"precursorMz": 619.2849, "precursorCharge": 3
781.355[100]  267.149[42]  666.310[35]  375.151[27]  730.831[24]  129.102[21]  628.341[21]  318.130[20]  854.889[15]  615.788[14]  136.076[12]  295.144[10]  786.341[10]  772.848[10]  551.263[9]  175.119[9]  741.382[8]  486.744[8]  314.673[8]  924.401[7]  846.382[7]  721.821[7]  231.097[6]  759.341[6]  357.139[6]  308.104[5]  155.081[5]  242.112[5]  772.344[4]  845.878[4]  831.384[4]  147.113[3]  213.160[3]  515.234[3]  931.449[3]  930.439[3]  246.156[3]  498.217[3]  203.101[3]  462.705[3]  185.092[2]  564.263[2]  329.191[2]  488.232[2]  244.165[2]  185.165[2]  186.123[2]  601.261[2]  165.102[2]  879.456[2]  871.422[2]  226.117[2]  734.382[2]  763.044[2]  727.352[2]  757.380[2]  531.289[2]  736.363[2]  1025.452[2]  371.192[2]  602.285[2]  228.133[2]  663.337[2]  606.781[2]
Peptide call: FFTETEENNQMRGPR
Match confidence: confident
PTMs: none
Calculated monoisotopic mass: 1854.8319 Da
Mass error: +0.5 ppm
Explained intensity: 58%
Bond coverage: 9 of 14
Labelled peaks: 175.119 y1, 329.191 y3, 165.102 y3++, 486.744 y8++, 551.263 y9++, 615.788 y10++, 666.310 y11++, 730.831 y12++, 781.355 y13++, 854.889 y14++, 295.144 b2, 606.781 y10-H2O++, 721.821 y12-H2O++, 772.344 y13-H2O++, 772.848 y13-NH3++, 845.878 y14-H2O++, 846.382 y14-NH3++, 267.149 a2, 155.081 internal GP, 203.101 internal TE-CO, 231.097 internal TE

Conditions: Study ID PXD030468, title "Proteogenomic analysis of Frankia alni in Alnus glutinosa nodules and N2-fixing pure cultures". Sample details: organism: Frankia alni; strain: ACN14a. The enzyme used for digestion was trypsin. The mass spectrometer used for acquisition was Q Exactive HF.